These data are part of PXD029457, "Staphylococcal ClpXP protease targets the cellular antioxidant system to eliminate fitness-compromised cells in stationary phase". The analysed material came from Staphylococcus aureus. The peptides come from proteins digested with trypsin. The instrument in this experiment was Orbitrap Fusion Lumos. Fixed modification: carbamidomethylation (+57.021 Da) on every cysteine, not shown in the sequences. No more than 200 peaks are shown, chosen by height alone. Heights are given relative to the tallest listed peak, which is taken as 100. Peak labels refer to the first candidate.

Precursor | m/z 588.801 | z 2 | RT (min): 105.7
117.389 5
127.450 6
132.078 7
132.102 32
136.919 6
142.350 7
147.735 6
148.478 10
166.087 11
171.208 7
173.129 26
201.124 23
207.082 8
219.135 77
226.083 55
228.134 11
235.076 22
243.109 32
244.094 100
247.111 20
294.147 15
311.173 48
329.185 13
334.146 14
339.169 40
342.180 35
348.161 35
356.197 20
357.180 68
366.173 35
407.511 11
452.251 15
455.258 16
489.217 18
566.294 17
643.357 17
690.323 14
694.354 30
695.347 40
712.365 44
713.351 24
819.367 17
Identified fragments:
- y1, 132.102
- y2, 219.135
- y3, 366.173
- b2, 244.094
- b3, 357.180
- b6, 712.365
- y2-H2O, 201.124
- y3-H2O, 348.161
- b2-H2O, 226.083
- b3-H2O, 339.169
- b4-H2O, 452.251
- b5-H2O, 566.294
- b6-H2O, 694.354
- a3, 329.185
- internal M[+15.9949]S-CO, 207.082
- internal NI, 228.134
- internal M[+15.9949]S, 235.076
- internal NQ, 243.109
- internal VM[+15.9949], 247.111
- internal VM[+15.9949]S, 334.146
- internal NQV, 342.180
- internal LNQ, 356.197
- internal NQVM[+15.9949], 489.217
Peptide call: ENILNQVM[+15.9949]SL (very strong)
Mods: oxidation on M8
Calculated mass: 1175.5856 Da
Share of listed intensity explained: 72%
Bonds covered: 6 of 9
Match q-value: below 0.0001
Protein's organism: Staphylococcus aureus
Neutral mass: 1175.587 Da